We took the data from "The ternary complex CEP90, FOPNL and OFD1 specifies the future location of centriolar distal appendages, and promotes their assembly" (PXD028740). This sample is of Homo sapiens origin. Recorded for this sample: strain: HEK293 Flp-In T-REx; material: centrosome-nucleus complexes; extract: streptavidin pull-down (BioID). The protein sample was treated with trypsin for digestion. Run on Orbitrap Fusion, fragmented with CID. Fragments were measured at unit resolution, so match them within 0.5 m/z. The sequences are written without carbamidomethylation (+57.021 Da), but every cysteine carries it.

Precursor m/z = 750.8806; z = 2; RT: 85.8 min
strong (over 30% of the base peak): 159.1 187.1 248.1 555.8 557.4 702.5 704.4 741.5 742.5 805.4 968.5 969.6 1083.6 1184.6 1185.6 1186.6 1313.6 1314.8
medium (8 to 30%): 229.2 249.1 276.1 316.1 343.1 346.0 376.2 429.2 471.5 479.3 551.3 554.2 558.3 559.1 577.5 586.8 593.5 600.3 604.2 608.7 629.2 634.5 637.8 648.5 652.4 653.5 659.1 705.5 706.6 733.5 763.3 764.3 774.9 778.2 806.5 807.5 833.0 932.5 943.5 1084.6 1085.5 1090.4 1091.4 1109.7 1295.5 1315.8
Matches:
* GEEIEPRLETAEK, probability 98%
Theoretical neutral mass: 1499.7468 Da
Share of listed intensity explained: 19%
Bonds covered: 7 of 12
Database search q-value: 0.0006
Neutral mass: 1499.747 Da
Order taken from the database: G1-E2, P6-R7, E9-A11, E12-K13
Interpreted peaks: 276.1 = y2; 577.5 = y5; 346.0 = y6(2+); 943.5 = y8; 1185.6 = y10; 593.5 = y10(2+); 187.1 = b2; 316.1 = b3; 429.2 = b4; 159.1 = a2; 741.5 = parent-H2O(2+); 1186.6 = y10 iso1